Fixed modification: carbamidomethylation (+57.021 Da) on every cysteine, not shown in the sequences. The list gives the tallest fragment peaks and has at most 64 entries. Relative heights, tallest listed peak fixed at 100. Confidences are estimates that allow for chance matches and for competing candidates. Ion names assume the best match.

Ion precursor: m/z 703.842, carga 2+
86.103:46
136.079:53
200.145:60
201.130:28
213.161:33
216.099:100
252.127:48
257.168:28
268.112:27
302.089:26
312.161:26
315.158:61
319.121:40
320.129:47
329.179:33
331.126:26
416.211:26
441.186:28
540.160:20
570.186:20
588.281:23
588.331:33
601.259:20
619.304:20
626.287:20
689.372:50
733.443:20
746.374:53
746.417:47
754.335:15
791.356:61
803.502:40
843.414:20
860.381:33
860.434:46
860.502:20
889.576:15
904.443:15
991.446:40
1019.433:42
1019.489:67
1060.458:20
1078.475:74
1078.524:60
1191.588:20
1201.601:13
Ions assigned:
y4	588.33
y5 +T	689.37
y6 +G	746.37
y7 +N	860.43
y8 +M	991.45
y9 +S	1078.52
y10 +L	1191.59
b2 +TN	216.10
b3 +L	329.18
b4 +S	416.21
y2-NH3	257.17
y7-NH3	843.41
y9-H2O	1060.46
b3-NH3	312.16
Sequence: TNLSMNGTWQVR (prob. 0.99)
Mods: none | Formula: C59H95N19O19S | Monoisotopic mass: 1405.6772 Da | Matched intensity: 33% | Bonds covered: 7 of 11 | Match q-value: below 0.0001 | Neutral mass: 1405.669 Da | Order not shown by the fragments: T1-N2, W9-R12

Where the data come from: Digestion protease: trypsin.